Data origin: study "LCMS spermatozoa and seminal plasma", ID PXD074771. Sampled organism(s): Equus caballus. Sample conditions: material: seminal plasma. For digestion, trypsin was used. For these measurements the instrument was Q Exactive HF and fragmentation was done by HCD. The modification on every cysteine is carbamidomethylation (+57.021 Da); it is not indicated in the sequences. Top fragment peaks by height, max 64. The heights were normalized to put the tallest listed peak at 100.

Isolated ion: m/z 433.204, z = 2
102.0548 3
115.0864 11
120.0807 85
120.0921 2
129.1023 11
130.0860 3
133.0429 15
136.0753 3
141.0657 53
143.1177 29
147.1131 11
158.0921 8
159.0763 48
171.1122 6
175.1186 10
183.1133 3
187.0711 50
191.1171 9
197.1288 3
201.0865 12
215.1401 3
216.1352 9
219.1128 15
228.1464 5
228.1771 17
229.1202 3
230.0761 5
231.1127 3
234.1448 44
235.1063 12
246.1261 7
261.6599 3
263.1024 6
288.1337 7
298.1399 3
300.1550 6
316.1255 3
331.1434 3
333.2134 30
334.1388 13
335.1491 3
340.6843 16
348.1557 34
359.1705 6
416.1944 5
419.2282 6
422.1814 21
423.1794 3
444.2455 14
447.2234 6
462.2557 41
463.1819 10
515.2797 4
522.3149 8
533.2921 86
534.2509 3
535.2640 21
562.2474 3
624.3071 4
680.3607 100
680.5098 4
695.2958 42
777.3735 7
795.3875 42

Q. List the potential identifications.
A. GLCLSCR
Match confidence: near certain, 98%

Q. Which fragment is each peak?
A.
| m/z | ion |
|---|---|
| 133.0429 | imm(C(cam)) |
| 143.1177 | a2 |
| 158.0921 | y1-NH3 |
| 171.1122 | b2 |
| 175.1186 | y1 |
| 331.1434 | b3 |
| 335.1491 | y2 |
| 348.1557 | y5^2 |
| 422.1814 | y3 |
| 535.2640 | y4 |
| 695.2958 | y5 |
Probable co-eluting peptide: ADFAEVSK (2+, m/z 433.72): y1 147.1131, b2 187.0711, y2 234.1448, y3 333.2134, b3 334.1388, y4 462.2557, y5 533.2921, y6 680.3607, y7 795.3875